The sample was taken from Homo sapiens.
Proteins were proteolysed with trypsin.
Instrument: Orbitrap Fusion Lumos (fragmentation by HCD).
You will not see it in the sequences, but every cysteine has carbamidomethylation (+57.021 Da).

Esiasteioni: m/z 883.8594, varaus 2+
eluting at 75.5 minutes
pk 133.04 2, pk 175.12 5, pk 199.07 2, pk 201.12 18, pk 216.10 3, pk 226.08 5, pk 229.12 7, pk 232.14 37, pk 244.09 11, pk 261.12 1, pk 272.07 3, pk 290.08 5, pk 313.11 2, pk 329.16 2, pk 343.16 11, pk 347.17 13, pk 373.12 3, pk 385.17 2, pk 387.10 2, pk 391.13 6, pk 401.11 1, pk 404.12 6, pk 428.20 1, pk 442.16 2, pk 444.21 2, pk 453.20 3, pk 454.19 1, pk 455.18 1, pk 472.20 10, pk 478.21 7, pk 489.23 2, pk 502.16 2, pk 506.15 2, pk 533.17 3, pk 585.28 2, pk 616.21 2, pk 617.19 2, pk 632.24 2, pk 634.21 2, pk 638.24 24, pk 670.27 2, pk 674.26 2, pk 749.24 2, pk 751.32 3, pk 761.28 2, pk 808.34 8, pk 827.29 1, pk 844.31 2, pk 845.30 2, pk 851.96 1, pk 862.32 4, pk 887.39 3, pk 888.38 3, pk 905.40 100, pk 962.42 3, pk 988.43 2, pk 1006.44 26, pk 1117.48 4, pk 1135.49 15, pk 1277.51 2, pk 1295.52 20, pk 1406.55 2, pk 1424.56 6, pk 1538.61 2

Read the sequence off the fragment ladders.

The precursor m/z of 883.8594 at charge 2+ translates to a neutral mass of 1765.704 Da.

Reading the y ions from the C-terminus, with water plus a proton (19.018) as the start:
y1 175.12: +156.10 = R
y2 232.14: +57.02 = G
y3 347.17: +115.03 = a mass that would fit D
y4 478.21: +131.04 = M
y5 638.24: +160.03 = C(+57.02)
y6 751.32: +113.08 = L/I
y7 808.34: +57.02 = G
y8 905.40: +97.06 = P
y9 1006.44: +101.04 = T
y10 1135.49: +129.05 = E
y11 1295.52: +160.03 = C(+57.02)
y12 1424.56: +129.04 = E
y13 1538.61: +114.05 = N
Whole peptide (MH+) minus the last y ion: 228.10 = possibly D + L/I, or E + V, or M + P, or N + N

b ladder, read from the N-terminal end, beginning with a proton (1.007):
b2 229.12: +228.11 = possibly D + L/I, or E + V, or M + P
b3 343.16: +114.04 = N
b4 472.20: +129.04 = E
b5 632.24: +160.04 = C(+57.02)
b6 761.28: +129.04 = E
b7 862.32: +101.04 = T

From these steps alone: [228.11]NECETPGLCM[115.03]GR. L is written for L/I.

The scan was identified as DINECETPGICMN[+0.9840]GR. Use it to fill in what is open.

The gap of 228.11 is DI, calculated 228.111.
The gap of 115.03 is N[+0.9840], calculated 115.027.
The peptide's calculated mass is 1765.707 Da.

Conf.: 0.99
Ions assigned:
ion	m/z
Imm-C(cam)	133.04
y1	175.12
a2	201.12
int NE-28	216.10
int NE-18	226.08
b2	229.12
y2	232.14
int NE	244.09
int EC-18	272.07
int EC	290.08
y3-18	329.16
b3	343.16
y3	347.17
int CET-18	373.12
int ETPG	385.17
int CET	391.13
int NEC	404.12
int PGIC	428.20
a4	444.21
y8(2+)	453.20
b4-18	454.19
b4-17	455.18
b4	472.20
y4	478.21
int NECE	533.17
b5	632.24
y5	638.24
int PGICMN[+0.9840]	674.26
y6	751.32
b6	761.28
y7	808.34
b7-18	844.31
b7-17	845.30
b7	862.32
y8-17	888.38
y8	905.40
y9-18	988.43
y9	1006.44
y10-18	1117.48
y10	1135.49
y11-18	1277.51
y11	1295.52
y12-18	1406.55
y12	1424.56
y13	1538.61